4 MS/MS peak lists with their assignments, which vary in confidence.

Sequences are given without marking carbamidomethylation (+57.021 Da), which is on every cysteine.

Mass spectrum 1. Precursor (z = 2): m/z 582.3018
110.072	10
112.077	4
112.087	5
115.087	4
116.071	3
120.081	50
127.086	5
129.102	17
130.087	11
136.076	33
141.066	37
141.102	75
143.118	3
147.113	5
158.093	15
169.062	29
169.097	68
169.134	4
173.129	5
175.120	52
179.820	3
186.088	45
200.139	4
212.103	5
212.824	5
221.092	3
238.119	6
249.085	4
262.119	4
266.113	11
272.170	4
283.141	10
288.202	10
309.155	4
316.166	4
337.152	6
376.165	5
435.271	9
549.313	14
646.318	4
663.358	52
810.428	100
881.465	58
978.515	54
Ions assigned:
  175.120 y1
  288.202 y2
  435.271 y3
  549.313 y4
  663.358 y5
  810.428 y6
  881.465 y7
  978.515 y8
  186.088 b2
  283.141 b3
  169.062 b2-NH3
  266.113 b3-NH3
  337.152 b4-NH3
  158.093 a2
  141.102 int PA-CO
  169.097 int PA
  212.103 int NP
  262.119 int FN
  316.166 int PAF
  376.165 int FNN
  112.087 R-NH3 immonium
  120.081 F immonium
Peptide: ANPAFNNFLR
ID confidence: 99%
Explained intensity: 80% | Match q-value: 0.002 | Source protein: carbonic anhydrase (CA4, A0A1B0Y987)

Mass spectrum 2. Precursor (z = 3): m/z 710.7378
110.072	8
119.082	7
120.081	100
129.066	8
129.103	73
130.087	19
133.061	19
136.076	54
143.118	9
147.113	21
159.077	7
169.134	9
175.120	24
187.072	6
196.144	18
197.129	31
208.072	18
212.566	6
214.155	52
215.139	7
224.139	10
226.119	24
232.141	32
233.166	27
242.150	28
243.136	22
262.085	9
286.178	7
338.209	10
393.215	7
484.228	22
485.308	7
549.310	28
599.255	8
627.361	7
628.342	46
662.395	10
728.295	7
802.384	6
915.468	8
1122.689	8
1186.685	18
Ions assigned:
  147.113 y1
  393.215 y3
  549.310 y5
  662.395 y6
  1186.685 y12
  242.150 b2
  129.103 y1-H2O
  130.087 y1-NH3
  485.308 y5-CH4SO
  1122.689 y12-CH4SO
  224.139 b2-H2O
  338.209 b3-NH3
  214.155 a2
  120.081 F immonium
Peptide: QLLEAFNKPSGLAVLGVM(+15.99)VK
ID confidence: 90%
Explained intensity: 46% | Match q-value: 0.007 | Source protein: carbonic anhydrase (CA4, A0A1B0Y987)

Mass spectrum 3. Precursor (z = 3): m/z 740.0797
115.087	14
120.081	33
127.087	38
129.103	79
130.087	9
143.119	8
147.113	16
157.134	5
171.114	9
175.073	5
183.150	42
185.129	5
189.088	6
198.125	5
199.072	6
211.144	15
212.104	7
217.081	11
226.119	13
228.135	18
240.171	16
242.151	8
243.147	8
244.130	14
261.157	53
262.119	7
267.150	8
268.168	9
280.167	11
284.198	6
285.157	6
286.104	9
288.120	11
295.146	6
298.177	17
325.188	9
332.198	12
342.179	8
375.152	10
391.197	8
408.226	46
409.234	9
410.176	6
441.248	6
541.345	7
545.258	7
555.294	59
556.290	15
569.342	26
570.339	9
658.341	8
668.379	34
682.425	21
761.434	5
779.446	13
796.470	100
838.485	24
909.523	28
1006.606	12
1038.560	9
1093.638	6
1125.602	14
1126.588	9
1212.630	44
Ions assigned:
  147.113 y1
  261.157 y2
  408.226 y3
  555.294 y4
  668.379 y5
  838.485 y7
  909.523 y8
  1038.560 y9
  1125.602 y10
  1212.630 y11
  569.342 b6
  682.425 b7
  796.470 b8
  1006.606 b10
  1093.638 b11
  129.103 y1-H2O
  130.087 y1-NH3
  243.147 y2-H2O
  244.130 y2-NH3
  391.197 y3-NH3
  211.144 b2-NH3
  268.168 b3-NH3
  198.125 b4-H2O 2+
  779.446 b8-NH3
  541.345 a6
  143.119 int AV-CO
  157.134 int AL-CO
  171.114 int AV
  175.073 int SS
  185.129 int AL
  189.088 int SE-CO
  199.072 int SE-H2O
  212.104 int NP
  217.081 int SE
  228.135 int IN
  242.151 int AVA
  262.119 int FN
  267.150 int FF-CO
  280.167 int PLS-H2O
  284.198 int VAL
  285.157 int VGQ
  288.120 int SEA
  295.146 int FF
  298.177 int PLS
  325.188 int INP
  332.198 int ALF
  342.179 int VGQG
  375.152 int SSEA
  120.081 F immonium
Peptide: KVGQGVINPLSSEAVALFFNK
ID confidence: 99%
Explained intensity: 81% | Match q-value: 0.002 | Source protein: Scleritin (I1VRM5)

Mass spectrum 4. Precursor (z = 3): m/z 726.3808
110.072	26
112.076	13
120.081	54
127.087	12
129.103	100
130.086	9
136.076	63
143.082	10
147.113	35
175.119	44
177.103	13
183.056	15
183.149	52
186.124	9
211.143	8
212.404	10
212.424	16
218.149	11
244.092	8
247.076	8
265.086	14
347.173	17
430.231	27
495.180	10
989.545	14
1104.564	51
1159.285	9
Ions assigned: no assignments
Peptide: unknown

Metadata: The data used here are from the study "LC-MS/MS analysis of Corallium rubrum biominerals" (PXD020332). Sample origin: Corallium rubrum. Hypochlorite-cleaned biominerals decalcified in 4% acetic acid; soluble and insoluble matrices separated, short SDS-PAGE single band, in-gel trypsin digestion; nanoLC C18 40 min gradient, Q Exactive HF, positive DDA top10 HCD. The protease used was trypsin. Data acquired on Q Exactive HF.